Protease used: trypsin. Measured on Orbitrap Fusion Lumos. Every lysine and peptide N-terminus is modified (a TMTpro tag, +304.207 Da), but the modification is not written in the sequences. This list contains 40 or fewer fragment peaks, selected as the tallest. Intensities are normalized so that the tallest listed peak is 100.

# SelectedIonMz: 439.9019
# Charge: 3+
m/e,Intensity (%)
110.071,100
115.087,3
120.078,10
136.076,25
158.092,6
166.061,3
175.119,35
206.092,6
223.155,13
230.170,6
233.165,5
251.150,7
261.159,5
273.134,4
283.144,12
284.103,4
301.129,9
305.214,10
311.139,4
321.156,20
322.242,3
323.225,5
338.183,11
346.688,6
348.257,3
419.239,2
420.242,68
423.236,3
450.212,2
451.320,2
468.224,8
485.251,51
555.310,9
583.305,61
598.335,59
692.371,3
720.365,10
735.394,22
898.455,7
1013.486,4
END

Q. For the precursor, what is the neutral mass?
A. The m/z less the proton mass (1.00728), all multiplied by 3, is 1316.684 Da.

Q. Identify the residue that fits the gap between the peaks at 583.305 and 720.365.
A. The spacing of 137.060 matches histidine (H), whose residue mass is 137.059.

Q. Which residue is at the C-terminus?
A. The residue is arginine (R).

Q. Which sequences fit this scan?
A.
* N(deam)YHIFYR - 0.99

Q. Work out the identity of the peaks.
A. 175.119 (y(1)+); 338.183 (y(2)+); 485.251 (y(3)+); 598.335 (y(4)+); 735.394 (y(5)+); 898.455 (y(6)+); 420.242 (b(1)+); 583.305 (b(2)+); 720.365 (b(3)+); 158.092 (y(1)-NH3+); 321.156 (y(2)-NH3+); 468.224 (y(3)-NH3+); 555.310 (a(2)+); 692.371 (a(3)+); 223.155 (internal HI-CO); 233.165 (internal IF-CO); 251.150 (internal HI); 261.159 (internal IF); 273.134 (internal YH-CO); 283.144 (internal FY-CO); 301.129 (internal YH); 311.139 (internal FY); 110.071 (immonium H); 136.076 (immonium Y); 305.214 (tag ion)

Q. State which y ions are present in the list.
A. y1, y2, y3, y4, y5 and y6.

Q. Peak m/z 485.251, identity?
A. The peak at m/z 485.251 comes from y(3)+, that is, the last 3 residues (FYR), charge 1+.

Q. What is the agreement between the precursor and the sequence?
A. Taking 439.9019 as the calculated m/z, the error equals 0.0 ppm.

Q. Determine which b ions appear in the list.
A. b1, b2 and b3.